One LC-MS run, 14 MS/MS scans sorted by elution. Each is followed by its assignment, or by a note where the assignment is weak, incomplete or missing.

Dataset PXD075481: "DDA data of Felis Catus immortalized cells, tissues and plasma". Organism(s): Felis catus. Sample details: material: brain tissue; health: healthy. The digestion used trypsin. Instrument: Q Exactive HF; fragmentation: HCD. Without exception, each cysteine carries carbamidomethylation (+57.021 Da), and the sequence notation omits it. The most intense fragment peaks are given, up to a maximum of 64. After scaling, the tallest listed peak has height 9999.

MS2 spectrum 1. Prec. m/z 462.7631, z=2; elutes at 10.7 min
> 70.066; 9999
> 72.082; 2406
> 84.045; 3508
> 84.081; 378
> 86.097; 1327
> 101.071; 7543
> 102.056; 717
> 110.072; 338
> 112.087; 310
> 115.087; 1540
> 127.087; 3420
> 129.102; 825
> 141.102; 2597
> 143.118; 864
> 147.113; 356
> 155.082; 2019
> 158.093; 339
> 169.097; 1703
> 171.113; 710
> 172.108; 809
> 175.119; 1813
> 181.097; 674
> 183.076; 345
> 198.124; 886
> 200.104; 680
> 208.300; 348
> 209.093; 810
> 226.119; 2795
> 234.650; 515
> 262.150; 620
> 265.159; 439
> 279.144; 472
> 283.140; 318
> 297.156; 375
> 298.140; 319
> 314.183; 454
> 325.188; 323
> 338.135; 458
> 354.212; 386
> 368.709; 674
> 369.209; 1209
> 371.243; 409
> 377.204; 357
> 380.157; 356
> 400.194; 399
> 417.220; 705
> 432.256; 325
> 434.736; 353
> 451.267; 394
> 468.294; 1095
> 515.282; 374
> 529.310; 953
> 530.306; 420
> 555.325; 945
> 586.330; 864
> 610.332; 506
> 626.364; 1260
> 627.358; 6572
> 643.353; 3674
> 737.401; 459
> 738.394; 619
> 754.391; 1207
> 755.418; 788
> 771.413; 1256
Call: VAQASPPVR
Certainty: 90%
Close rivals: APQPLNQR isolated at M+1, probability 5%
Calculated mass: 923.5189 Da | Precursor mass error: -7.8 ppm | Matched intensity: 42% | Backbone bonds with an ion: 6 of 8
Peak annotations (first sequence):
> 70.066; 9999 imm P
> 72.082; 2406 imm V
> 84.045; 3508 imm Q-NH3
> 84.081; 378 none
> 86.097; 1327 none
> 101.071; 7543 imm Q
> 102.056; 717 none
> 110.072; 338 none
> 112.087; 310 imm R-NH3
> 115.087; 1540 none
> 127.087; 3420 none
> 129.102; 825 none
> 141.102; 2597 none
> 143.118; 864 a2+
> 147.113; 356 none
> 155.082; 2019 none
> 158.093; 339 y1-NH3+
> 169.097; 1703 none
> 171.113; 710 b2+
> 172.108; 809 none
> 175.119; 1813 y1+
> 181.097; 674 none
> 183.076; 345 none
> 198.124; 886 none
> 200.104; 680 none
> 208.300; 348 none
> 209.093; 810 none
> 226.119; 2795 none
> 234.650; 515 y4++
> 262.150; 620 none
> 265.159; 439 none
> 279.144; 472 none
> 283.140; 318 none
> 297.156; 375 none
> 298.140; 319 none
> 314.183; 454 none
> 325.188; 323 none
> 338.135; 458 none
> 354.212; 386 y3-NH3+
> 368.709; 674 y7-H2O++
> 369.209; 1209 none
> 371.243; 409 y3+
> 377.204; 357 none
> 380.157; 356 none
> 400.194; 399 none
> 417.220; 705 none
> 432.256; 325 none
> 434.736; 353 none
> 451.267; 394 y4-NH3+
> 468.294; 1095 y4+
> 515.282; 374 none
> 529.310; 953 none
> 530.306; 420 none
> 555.325; 945 y5+
> 586.330; 864 none
> 610.332; 506 none
> 626.364; 1260 y6+
> 627.358; 6572 none
> 643.353; 3674 none
> 737.401; 459 y7-NH3+
> 738.394; 619 none
> 754.391; 1207 none
> 755.418; 788 none
> 771.413; 1256 none
Likely interfering peptide: GPQGGPGLSR/2 at m/z 463.25, with 155.082 [b2+] | 262.150 [y2+] | 283.140 [b3+] | 432.256 [y4+] | 529.310 [y5+] | 586.330 [y6+] | 643.353 [y7+] | 771.413 [y8+]

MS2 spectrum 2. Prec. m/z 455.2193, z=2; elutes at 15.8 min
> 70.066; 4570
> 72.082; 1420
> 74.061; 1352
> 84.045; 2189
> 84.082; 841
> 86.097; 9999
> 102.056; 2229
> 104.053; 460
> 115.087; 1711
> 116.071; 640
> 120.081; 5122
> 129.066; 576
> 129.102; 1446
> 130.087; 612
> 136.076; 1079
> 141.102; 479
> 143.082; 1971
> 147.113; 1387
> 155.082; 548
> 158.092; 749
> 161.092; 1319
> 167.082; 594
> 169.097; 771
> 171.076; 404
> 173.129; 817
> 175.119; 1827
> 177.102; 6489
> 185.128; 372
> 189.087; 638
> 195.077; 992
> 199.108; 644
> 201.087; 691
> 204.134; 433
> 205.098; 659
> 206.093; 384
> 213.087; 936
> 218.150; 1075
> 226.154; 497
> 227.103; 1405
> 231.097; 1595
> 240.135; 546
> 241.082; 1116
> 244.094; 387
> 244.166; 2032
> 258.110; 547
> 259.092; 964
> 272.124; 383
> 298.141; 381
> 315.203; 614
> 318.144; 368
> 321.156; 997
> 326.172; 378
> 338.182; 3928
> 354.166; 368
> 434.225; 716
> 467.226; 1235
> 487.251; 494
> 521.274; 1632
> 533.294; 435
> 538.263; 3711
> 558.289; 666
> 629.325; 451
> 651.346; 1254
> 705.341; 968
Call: EEIAEYR
Certainty: 85%
Calculated mass: 908.4240 Da | Precursor mass error: +0.1 ppm | Matched intensity: 38% | Backbone bonds with an ion: 5 of 6
Peak annotations:
> 70.066; 4570 none
> 72.082; 1420 none
> 74.061; 1352 none
> 84.045; 2189 imm E-H2O
> 84.082; 841 none
> 86.097; 9999 imm L/I
> 102.056; 2229 a1+
> 104.053; 460 none
> 115.087; 1711 none
> 116.071; 640 none
> 120.081; 5122 none
> 129.066; 576 none
> 129.102; 1446 none
> 130.087; 612 none
> 136.076; 1079 imm Y
> 141.102; 479 none
> 143.082; 1971 none
> 147.113; 1387 none
> 155.082; 548 none
> 158.092; 749 y1-NH3+
> 161.092; 1319 none
> 167.082; 594 none
> 169.097; 771 none
> 171.076; 404 none
> 173.129; 817 none
> 175.119; 1827 y1+
> 177.102; 6489 none
> 185.128; 372 none
> 189.087; 638 none
> 195.077; 992 none
> 199.108; 644 none
> 201.087; 691 none
> 204.134; 433 none
> 205.098; 659 none
> 206.093; 384 none
> 213.087; 936 none
> 218.150; 1075 none
> 226.154; 497 none
> 227.103; 1405 none
> 231.097; 1595 a2+
> 240.135; 546 none
> 241.082; 1116 b2-H2O+
> 244.094; 387 none
> 244.166; 2032 none
> 258.110; 547 none
> 259.092; 964 b2+
> 272.124; 383 none
> 298.141; 381 none
> 315.203; 614 none
> 318.144; 368 none
> 321.156; 997 y2-NH3+
> 326.172; 378 none
> 338.182; 3928 y2+
> 354.166; 368 b3-H2O+
> 434.225; 716 none
> 467.226; 1235 y3+
> 487.251; 494 none
> 521.274; 1632 none
> 533.294; 435 none
> 538.263; 3711 y4+
> 558.289; 666 none
> 629.325; 451 none
> 651.346; 1254 y5+
> 705.341; 968 none
Likely interfering peptide: AAEPEPAAAAGDAPK/3 at m/z 455.89, with 143.082 [b2+] | 147.113 [y1+] | 244.166 [y2+] | 272.124 [b3+] | 315.203 [y3+] | 487.251 [y5+] | 558.289 [y6+] | 629.325 [y7+]

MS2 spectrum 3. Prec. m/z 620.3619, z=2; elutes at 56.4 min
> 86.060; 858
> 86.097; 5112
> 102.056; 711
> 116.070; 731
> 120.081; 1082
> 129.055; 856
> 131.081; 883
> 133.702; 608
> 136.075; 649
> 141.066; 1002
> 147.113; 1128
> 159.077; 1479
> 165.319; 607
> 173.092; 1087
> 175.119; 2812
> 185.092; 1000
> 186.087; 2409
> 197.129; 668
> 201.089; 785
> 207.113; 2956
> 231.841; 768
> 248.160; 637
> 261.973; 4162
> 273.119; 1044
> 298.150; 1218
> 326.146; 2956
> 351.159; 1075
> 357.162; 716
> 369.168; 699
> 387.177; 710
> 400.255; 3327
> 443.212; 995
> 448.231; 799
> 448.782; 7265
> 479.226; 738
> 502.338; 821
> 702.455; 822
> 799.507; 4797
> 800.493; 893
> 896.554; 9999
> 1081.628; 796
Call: GTGGAPPTVTLLR
Certainty: 95%
Calculated mass: 1238.6983 Da | Precursor mass error: +8.8 ppm | Matched intensity: 63% | Backbone bonds with an ion: 7 of 12
Peak annotations:
> 86.060; 858 none
> 86.097; 5112 imm L/I
> 102.056; 711 none
> 116.070; 731 none
> 120.081; 1082 none
> 129.055; 856 none
> 131.081; 883 a2+
> 133.702; 608 none
> 136.075; 649 none
> 141.066; 1002 b2-H2O+
> 147.113; 1128 none
> 159.077; 1479 b2+
> 165.319; 607 none
> 173.092; 1087 none
> 175.119; 2812 y1+
> 185.092; 1000 none
> 186.087; 2409 GGA internal
> 197.129; 668 none
> 201.089; 785 none
> 207.113; 2956 none
> 231.841; 768 none
> 248.160; 637 none
> 261.973; 4162 none
> 273.119; 1044 b4+
> 298.150; 1218 none
> 326.146; 2956 b5-H2O+
> 351.159; 1075 none
> 357.162; 716 none
> 369.168; 699 none
> 387.177; 710 none
> 400.255; 3327 y7++
> 443.212; 995 none
> 448.231; 799 none
> 448.782; 7265 y8++
> 479.226; 738 none
> 502.338; 821 y4+
> 702.455; 822 y6+
> 799.507; 4797 y7+
> 800.493; 893 none
> 896.554; 9999 y8+
> 1081.628; 796 y11+

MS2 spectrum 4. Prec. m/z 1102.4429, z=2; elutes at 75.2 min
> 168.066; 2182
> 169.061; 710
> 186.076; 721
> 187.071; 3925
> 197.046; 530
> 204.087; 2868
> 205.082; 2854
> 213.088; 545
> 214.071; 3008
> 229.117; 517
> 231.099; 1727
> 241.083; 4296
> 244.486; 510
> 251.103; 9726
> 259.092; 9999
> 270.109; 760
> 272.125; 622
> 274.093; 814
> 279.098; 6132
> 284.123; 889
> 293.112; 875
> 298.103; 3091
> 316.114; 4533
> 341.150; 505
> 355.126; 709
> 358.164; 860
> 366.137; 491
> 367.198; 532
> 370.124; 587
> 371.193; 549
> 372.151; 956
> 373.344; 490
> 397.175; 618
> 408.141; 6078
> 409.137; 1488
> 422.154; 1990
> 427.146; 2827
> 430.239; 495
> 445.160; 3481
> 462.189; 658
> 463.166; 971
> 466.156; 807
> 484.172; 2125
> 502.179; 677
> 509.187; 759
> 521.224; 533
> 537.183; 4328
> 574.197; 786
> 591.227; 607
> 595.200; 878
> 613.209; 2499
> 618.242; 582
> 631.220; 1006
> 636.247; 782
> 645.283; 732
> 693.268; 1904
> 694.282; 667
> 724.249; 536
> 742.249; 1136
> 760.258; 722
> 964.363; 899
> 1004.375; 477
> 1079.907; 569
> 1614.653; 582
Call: none found

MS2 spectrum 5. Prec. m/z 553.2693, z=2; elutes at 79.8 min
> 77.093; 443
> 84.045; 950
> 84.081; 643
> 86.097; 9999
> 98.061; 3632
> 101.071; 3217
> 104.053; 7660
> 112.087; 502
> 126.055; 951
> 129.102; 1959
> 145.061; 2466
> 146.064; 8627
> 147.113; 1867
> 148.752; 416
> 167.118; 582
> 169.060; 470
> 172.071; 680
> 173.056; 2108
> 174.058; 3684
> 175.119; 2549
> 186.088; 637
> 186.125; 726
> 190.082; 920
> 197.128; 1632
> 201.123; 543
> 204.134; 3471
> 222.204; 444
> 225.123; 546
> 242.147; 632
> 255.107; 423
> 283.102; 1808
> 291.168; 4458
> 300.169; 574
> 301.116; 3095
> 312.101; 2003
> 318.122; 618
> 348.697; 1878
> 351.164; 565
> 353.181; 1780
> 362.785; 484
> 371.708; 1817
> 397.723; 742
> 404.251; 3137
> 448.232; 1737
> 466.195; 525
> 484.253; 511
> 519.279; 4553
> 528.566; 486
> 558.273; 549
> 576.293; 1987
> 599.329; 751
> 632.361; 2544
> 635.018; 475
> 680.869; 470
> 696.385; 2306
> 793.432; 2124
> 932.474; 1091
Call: unknown

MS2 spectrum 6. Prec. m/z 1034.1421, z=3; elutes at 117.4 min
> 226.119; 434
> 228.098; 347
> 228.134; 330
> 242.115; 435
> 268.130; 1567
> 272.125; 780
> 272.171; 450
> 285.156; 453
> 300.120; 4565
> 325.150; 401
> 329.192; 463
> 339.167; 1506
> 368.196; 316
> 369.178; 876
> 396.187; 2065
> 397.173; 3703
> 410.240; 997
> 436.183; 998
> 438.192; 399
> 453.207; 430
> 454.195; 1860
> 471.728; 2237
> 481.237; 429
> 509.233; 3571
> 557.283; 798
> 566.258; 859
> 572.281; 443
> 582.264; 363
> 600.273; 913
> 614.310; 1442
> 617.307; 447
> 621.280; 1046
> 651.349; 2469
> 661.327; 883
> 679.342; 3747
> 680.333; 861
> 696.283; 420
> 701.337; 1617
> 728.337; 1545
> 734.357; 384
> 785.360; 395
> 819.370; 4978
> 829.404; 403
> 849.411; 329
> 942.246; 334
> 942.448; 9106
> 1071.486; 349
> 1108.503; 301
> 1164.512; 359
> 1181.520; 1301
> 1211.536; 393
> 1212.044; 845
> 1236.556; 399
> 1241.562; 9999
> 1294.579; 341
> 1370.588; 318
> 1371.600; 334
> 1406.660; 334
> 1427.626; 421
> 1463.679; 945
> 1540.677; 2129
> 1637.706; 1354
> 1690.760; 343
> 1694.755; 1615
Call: unknown

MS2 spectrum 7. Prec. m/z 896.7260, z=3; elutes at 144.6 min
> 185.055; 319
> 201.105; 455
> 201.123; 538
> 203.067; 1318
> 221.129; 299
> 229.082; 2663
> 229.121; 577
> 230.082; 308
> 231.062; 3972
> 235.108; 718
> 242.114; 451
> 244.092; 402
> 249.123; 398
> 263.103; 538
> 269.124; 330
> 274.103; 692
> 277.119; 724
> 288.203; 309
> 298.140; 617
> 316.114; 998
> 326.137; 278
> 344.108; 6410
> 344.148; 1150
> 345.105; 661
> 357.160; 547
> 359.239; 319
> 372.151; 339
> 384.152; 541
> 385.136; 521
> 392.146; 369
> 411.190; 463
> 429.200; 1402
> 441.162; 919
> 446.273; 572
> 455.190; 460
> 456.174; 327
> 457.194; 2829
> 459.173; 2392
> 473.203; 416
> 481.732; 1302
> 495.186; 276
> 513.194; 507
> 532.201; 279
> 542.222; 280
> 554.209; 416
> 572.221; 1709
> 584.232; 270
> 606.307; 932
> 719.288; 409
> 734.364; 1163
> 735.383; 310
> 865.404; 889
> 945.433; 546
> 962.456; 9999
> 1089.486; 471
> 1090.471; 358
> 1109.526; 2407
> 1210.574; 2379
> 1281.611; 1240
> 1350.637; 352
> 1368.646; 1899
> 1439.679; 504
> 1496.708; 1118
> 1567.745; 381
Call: no peptide assigned

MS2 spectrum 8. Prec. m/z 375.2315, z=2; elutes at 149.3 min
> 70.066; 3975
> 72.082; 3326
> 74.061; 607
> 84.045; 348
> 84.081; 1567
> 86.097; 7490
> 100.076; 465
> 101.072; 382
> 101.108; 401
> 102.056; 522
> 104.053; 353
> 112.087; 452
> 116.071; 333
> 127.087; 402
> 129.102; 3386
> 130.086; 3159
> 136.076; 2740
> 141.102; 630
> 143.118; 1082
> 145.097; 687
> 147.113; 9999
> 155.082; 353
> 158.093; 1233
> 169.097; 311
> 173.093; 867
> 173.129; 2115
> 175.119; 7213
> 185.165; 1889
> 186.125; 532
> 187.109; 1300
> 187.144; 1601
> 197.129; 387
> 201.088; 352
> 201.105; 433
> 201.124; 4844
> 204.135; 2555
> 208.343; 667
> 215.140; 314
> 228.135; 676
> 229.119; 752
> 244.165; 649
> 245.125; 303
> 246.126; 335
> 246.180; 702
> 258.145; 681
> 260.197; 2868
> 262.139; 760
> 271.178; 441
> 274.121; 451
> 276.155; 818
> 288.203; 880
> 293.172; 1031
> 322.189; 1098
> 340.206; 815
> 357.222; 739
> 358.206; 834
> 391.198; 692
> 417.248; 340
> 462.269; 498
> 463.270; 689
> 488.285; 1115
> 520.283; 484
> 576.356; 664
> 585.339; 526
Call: no reliable match

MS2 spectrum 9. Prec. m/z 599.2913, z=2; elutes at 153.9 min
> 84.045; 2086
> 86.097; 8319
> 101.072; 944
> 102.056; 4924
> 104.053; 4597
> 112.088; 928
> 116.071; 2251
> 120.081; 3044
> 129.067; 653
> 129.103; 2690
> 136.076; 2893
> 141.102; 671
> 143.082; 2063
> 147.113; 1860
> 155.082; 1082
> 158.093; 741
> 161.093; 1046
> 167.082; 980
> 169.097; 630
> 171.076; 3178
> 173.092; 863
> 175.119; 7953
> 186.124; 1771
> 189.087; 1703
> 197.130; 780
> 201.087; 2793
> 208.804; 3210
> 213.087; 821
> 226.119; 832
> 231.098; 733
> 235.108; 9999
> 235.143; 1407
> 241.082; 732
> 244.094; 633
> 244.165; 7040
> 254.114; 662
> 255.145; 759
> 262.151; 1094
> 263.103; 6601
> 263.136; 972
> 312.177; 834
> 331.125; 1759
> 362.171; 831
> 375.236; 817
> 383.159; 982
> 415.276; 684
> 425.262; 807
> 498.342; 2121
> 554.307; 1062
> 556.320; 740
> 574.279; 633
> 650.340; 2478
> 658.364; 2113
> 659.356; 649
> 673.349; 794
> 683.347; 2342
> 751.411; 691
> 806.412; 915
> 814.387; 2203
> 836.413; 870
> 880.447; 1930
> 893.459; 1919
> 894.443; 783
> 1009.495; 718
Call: DFVYVSQDPK
Certainty: 85%
Calculated mass: 1196.5714 Da | Precursor mass error: -2.8 ppm | Matched intensity: 33% | Backbone bonds with an ion: 6 of 9
Peak annotations:
> 84.045; 2086 imm Q-NH3
> 86.097; 8319 none
> 101.072; 944 imm Q
> 102.056; 4924 none
> 104.053; 4597 none
> 112.088; 928 none
> 116.071; 2251 none
> 120.081; 3044 imm F
> 129.067; 653 none
> 129.103; 2690 y1-H2O+
> 136.076; 2893 imm Y
> 141.102; 671 none
> 143.082; 2063 none
> 147.113; 1860 y1+
> 155.082; 1082 none
> 158.093; 741 none
> 161.093; 1046 none
> 167.082; 980 none
> 169.097; 630 none
> 171.076; 3178 none
> 173.092; 863 none
> 175.119; 7953 none
> 186.124; 1771 none
> 189.087; 1703 none
> 197.130; 780 none
> 201.087; 2793 none
> 208.804; 3210 none
> 213.087; 821 none
> 226.119; 832 none
> 231.098; 733 none
> 235.108; 9999 a2+
> 235.143; 1407 none
> 241.082; 732 none
> 244.094; 633 none
> 244.165; 7040 y2+
> 254.114; 662 none
> 255.145; 759 none
> 262.151; 1094 none
> 263.103; 6601 b2+
> 263.136; 972 none
> 312.177; 834 none
> 331.125; 1759 SQD internal
> 362.171; 831 b3+
> 375.236; 817 none
> 383.159; 982 none
> 415.276; 684 none
> 425.262; 807 none
> 498.342; 2121 none
> 554.307; 1062 none
> 556.320; 740 none
> 574.279; 633 y5+
> 650.340; 2478 none
> 658.364; 2113 none
> 659.356; 649 none
> 673.349; 794 y6+
> 683.347; 2342 none
> 751.411; 691 none
> 806.412; 915 none
> 814.387; 2203 none
> 836.413; 870 y7+
> 880.447; 1930 none
> 893.459; 1919 none
> 894.443; 783 none
> 1009.495; 718 none

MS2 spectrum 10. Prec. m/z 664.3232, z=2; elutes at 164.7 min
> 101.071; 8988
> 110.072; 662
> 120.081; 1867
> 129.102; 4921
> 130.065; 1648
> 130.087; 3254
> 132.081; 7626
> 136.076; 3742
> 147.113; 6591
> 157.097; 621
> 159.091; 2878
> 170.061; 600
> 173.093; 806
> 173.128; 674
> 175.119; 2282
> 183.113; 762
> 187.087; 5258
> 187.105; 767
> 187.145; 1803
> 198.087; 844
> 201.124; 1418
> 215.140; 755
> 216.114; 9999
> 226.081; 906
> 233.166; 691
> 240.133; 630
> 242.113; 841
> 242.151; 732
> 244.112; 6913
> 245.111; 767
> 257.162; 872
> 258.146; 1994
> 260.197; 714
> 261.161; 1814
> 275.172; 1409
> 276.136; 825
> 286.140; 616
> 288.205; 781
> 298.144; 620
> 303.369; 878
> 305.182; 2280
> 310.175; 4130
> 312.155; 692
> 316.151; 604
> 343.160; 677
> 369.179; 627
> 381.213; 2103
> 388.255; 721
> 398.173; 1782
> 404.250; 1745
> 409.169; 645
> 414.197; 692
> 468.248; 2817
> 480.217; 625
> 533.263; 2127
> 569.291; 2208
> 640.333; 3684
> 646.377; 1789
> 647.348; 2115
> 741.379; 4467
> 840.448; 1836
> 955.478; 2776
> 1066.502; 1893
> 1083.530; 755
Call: none found
Some peaks fit a peptide that may have been co-isolated: GWQDVTATSAYK/2 at m/z 663.82, with 147.113 [y1+] | 310.175 [y2+] | 381.213 [y3+] | 468.248 [y4+] | 569.291 [y5+] | 640.333 [y6+] | 741.379 [y7+] | 840.448 [y8+] | 955.478 [y9+] | 1083.530 [y10+]

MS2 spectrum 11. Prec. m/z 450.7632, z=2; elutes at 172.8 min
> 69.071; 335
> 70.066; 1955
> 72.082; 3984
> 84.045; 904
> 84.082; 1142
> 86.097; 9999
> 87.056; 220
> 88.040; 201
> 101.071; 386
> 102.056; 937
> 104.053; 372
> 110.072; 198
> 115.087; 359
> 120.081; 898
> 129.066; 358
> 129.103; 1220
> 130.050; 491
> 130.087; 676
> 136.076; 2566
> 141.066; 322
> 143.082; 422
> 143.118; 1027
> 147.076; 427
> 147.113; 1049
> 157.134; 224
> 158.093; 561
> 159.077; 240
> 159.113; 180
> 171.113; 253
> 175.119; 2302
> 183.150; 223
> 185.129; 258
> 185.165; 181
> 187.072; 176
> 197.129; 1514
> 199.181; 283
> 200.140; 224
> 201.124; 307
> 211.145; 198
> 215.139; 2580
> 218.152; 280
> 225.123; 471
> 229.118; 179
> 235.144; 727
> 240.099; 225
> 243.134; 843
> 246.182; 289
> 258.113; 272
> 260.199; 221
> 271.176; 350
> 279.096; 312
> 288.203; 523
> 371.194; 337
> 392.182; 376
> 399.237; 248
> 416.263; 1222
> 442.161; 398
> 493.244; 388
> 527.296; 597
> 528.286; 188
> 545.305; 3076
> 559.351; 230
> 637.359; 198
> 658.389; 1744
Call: ELIEQLR
Certainty: 85%
Calculated mass: 899.5076 Da | Precursor mass error: +4.7 ppm | Matched intensity: 50% | Backbone bonds with an ion: 5 of 6
Peak annotations:
> 69.071; 335 none
> 70.066; 1955 none
> 72.082; 3984 none
> 84.045; 904 imm E-H2O
> 84.082; 1142 none
> 86.097; 9999 imm L/I
> 87.056; 220 none
> 88.040; 201 none
> 101.071; 386 imm Q
> 102.056; 937 a1+
> 104.053; 372 none
> 110.072; 198 none
> 115.087; 359 none
> 120.081; 898 none
> 129.066; 358 none
> 129.103; 1220 none
> 130.050; 491 none
> 130.087; 676 none
> 136.076; 2566 none
> 141.066; 322 none
> 143.082; 422 none
> 143.118; 1027 none
> 147.076; 427 none
> 147.113; 1049 none
> 157.134; 224 none
> 158.093; 561 y1-NH3+
> 159.077; 240 none
> 159.113; 180 none
> 171.113; 253 none
> 175.119; 2302 y1+
> 183.150; 223 none
> 185.129; 258 none
> 185.165; 181 none
> 187.072; 176 none
> 197.129; 1514 none
> 199.181; 283 none
> 200.140; 224 none
> 201.124; 307 none
> 211.145; 198 none
> 215.139; 2580 a2+
> 218.152; 280 none
> 225.123; 471 b2-H2O+
> 229.118; 179 none
> 235.144; 727 none
> 240.099; 225 none
> 243.134; 843 b2+
> 246.182; 289 none
> 258.113; 272 none
> 260.199; 221 none
> 271.176; 350 y2-NH3+
> 279.096; 312 none
> 288.203; 523 y2+
> 371.194; 337 IEQ internal
> 392.182; 376 none
> 399.237; 248 y3-NH3+
> 416.263; 1222 y3+
> 442.161; 398 none
> 493.244; 388 none
> 527.296; 597 y4-H2O+
> 528.286; 188 none
> 545.305; 3076 y4+
> 559.351; 230 none
> 637.359; 198 none
> 658.389; 1744 y5+

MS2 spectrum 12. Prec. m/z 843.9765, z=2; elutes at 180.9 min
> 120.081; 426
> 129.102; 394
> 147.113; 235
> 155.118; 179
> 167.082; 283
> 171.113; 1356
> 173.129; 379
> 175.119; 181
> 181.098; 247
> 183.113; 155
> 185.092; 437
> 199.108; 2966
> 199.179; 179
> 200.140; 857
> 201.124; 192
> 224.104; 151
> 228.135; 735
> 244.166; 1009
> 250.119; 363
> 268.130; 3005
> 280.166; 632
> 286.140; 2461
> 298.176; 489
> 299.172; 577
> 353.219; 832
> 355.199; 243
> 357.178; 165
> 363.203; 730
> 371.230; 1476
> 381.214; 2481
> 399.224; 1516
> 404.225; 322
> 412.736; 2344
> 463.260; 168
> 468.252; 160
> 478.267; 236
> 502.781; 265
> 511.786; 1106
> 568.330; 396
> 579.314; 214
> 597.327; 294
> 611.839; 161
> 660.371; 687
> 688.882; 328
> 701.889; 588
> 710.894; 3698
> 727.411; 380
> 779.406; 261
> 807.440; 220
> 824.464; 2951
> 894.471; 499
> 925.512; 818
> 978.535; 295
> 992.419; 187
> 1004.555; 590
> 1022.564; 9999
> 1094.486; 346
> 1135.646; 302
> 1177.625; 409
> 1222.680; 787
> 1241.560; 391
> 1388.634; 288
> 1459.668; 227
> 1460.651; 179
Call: no reliable match

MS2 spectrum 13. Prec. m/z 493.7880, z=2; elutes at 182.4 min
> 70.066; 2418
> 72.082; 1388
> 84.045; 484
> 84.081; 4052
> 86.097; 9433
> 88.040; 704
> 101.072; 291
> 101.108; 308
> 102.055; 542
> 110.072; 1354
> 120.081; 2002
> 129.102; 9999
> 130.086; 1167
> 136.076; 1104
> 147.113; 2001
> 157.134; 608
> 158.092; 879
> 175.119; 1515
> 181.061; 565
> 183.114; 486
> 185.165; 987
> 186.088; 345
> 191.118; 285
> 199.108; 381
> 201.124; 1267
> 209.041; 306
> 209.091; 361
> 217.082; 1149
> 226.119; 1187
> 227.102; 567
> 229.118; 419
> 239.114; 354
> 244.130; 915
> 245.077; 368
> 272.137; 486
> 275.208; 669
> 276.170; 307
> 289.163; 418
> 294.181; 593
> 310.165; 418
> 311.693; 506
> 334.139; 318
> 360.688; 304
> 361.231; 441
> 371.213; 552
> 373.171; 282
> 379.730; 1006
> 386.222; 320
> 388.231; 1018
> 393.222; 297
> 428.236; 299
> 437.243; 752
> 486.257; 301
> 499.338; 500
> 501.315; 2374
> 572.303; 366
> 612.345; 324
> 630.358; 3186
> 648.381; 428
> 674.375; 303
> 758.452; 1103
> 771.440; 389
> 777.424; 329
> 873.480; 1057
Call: IDKELVNR
Certainty: 99%
Calculated mass: 985.5556 Da | Precursor mass error: +5.9 ppm | Matched intensity: 49% | Backbone bonds with an ion: 7 of 7
Peak annotations:
> 70.066; 2418 none
> 72.082; 1388 imm V
> 84.045; 484 imm E-H2O
> 84.081; 4052 imm K-NH3
> 86.097; 9433 imm L/I
> 88.040; 704 imm D
> 101.072; 291 none
> 101.108; 308 imm K
> 102.055; 542 imm E
> 110.072; 1354 none
> 120.081; 2002 none
> 129.102; 9999 none
> 130.086; 1167 none
> 136.076; 1104 none
> 147.113; 2001 none
> 157.134; 608 none
> 158.092; 879 y1-NH3+
> 175.119; 1515 y1+
> 181.061; 565 none
> 183.114; 486 none
> 185.165; 987 none
> 186.088; 345 none
> 191.118; 285 none
> 199.108; 381 none
> 201.124; 1267 a2+
> 209.041; 306 none
> 209.091; 361 none
> 217.082; 1149 none
> 226.119; 1187 none
> 227.102; 567 none
> 229.118; 419 b2+
> 239.114; 354 none
> 244.130; 915 none
> 245.077; 368 none
> 272.137; 486 y2-NH3+
> 275.208; 669 none
> 276.170; 307 none
> 289.163; 418 y2+
> 294.181; 593 none
> 310.165; 418 none
> 311.693; 506 none
> 334.139; 318 none
> 360.688; 304 none
> 361.231; 441 none
> 371.213; 552 y6-NH3++
> 373.171; 282 DKE internal
> 379.730; 1006 y6++
> 386.222; 320 none
> 388.231; 1018 y3+
> 393.222; 297 none
> 428.236; 299 y7-H2O++
> 437.243; 752 y7++
> 486.257; 301 b4+
> 499.338; 500 none
> 501.315; 2374 y4+
> 572.303; 366 none
> 612.345; 324 y5-H2O+
> 630.358; 3186 y5+
> 648.381; 428 none
> 674.375; 303 none
> 758.452; 1103 y6+
> 771.440; 389 none
> 777.424; 329 none
> 873.480; 1057 y7+

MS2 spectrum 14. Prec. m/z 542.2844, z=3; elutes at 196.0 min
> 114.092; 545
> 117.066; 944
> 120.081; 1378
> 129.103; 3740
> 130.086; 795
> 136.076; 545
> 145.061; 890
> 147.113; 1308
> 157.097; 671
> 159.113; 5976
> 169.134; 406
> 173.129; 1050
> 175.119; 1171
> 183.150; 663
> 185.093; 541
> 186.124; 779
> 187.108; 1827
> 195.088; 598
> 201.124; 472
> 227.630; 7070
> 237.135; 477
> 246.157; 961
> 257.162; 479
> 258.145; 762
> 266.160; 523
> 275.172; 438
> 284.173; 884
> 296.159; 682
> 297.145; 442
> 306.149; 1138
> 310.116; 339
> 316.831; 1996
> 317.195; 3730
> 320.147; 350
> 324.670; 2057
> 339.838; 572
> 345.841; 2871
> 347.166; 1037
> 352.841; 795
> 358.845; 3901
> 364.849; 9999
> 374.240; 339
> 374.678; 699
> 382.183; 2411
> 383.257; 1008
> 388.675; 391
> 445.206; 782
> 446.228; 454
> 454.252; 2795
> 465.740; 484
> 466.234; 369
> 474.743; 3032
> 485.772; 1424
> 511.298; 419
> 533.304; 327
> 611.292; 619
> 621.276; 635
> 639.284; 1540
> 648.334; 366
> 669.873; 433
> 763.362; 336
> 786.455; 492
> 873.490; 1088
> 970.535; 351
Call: no reliable match